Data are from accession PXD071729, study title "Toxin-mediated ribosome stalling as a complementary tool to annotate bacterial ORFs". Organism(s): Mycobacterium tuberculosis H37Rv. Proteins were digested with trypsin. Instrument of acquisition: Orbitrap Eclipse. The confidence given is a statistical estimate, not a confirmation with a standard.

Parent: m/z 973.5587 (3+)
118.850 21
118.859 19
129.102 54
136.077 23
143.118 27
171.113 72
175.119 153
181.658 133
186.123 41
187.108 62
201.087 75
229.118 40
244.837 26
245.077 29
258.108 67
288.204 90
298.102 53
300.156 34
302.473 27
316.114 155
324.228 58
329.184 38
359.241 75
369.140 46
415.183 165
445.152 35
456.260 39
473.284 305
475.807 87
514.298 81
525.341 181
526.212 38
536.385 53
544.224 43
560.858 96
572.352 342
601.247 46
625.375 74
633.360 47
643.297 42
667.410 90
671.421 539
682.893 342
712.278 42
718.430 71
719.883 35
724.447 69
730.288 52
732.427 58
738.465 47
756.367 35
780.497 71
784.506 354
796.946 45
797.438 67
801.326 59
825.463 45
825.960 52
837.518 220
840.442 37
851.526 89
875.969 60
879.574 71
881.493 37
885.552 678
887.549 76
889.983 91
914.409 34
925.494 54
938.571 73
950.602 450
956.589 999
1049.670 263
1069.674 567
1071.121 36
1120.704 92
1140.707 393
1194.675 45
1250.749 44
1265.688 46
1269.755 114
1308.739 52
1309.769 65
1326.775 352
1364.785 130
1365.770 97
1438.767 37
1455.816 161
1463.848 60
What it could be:
#1 VAGTGKPLLIVAEDVEGEALATLVVNAIR (very high)
Calculated monoisotopic mass: 2917.6488 Da
Bond coverage: 23 of 28
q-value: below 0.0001
Species: Mycobacterium tuberculosis
Order not fixed by the main ion series: V1-A2, G3-T4, G5-K6, P7-L9
Fragment assignments: y1 175.12 | y2 288.20 | y3 359.24 | y4 473.28 | y5 572.35 | y6 671.42 | y7 784.51 | y8 885.55 | y9 956.59 | y10 1069.67 | y11 1140.71 | y12 1269.76 | y13 1326.78 | y14 1455.82 | b2 171.11 | b4 329.18 | b6 514.30 | b9 837.52 | b10 950.60 | b10++ 475.81 | b11 1049.67 | b11++ 525.34 | b12 1120.70 | b12++ 560.86 | b13++ 625.38 | b14 1364.79 | b14++ 682.89 | b15 1463.85 | b15++ 732.43 | b16++ 796.95 | b17++ 825.46 | b18++ 889.98 | b19++ 925.49 | y4-NH3 456.26 | y9-H2O 938.57 | y23-NH3++ 1194.68 | y27-H2O++ 1365.77 | a2 143.12 | GK internal 186.12 | AE internal 201.09 | VE internal 229.12 | ED internal 245.08 | GEA internal 258.11 | AED-H2O internal 298.10 | VAE internal 300.16 | AED internal 316.11 | PLL internal 324.23 | VAED internal 415.18 | b17++ M+1 825.96